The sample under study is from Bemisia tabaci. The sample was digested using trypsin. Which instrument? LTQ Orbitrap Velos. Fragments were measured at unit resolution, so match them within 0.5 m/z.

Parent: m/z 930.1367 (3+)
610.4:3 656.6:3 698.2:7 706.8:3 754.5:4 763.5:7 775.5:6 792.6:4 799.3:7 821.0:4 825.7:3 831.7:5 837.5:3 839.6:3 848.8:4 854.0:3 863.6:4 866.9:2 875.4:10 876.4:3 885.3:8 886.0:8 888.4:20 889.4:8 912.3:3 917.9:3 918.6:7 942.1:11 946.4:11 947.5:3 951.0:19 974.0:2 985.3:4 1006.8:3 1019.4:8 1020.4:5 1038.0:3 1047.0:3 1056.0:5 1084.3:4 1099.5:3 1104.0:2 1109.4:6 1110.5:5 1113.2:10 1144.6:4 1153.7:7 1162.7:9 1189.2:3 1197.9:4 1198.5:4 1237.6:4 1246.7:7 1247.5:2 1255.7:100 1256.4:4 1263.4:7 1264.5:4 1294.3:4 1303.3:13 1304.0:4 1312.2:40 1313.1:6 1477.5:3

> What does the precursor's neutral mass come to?
That works out to 2787.388 Da: (m/z − 1.00728) × 3.

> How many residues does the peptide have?
It has 24 residues.

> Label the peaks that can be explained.
y8 888.4
y9 1019.4
y11 1263.4
b7 799.3
b8 946.4
b9 1109.4
b12(2+) 706.8
b13(2+) 763.5
b14(2+) 821.0
b15(2+) 885.3
b16(2+) 951.0
b18(2+) 1056.0
b19(2+) 1113.2
b20(2+) 1162.7
b22(2+) 1255.7
b23(2+) 1312.2
b16-18(2+) 942.1
b23-18(2+) 1303.3
y8 iso1 889.4
b8 iso1 947.5
y9 iso1 1020.4
b9 iso1 1110.5
y11 iso1 1264.5

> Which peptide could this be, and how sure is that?
VLKDIETFYTTTIDEMPLNVADLF
Chance of being right: 0.99
Also possible: none in contention

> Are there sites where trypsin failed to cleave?
Missed after K3; count 1.

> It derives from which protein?
Eukaryotic initiation factor 4A (BEMITA_LOCUS11652, A0A9P0CFY4), residues 425 to 448.

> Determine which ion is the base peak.
m/z 1255.7 represents b22(2+), namely the first 22 residues (VLKDIETFYTTTIDEMPLNVAD), charge 2+.

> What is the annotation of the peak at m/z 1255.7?
The annotation at m/z 1255.7 is b22(2+), which stands for the first 22 residues (VLKDIETFYTTTIDEMPLNVAD), charge 2+.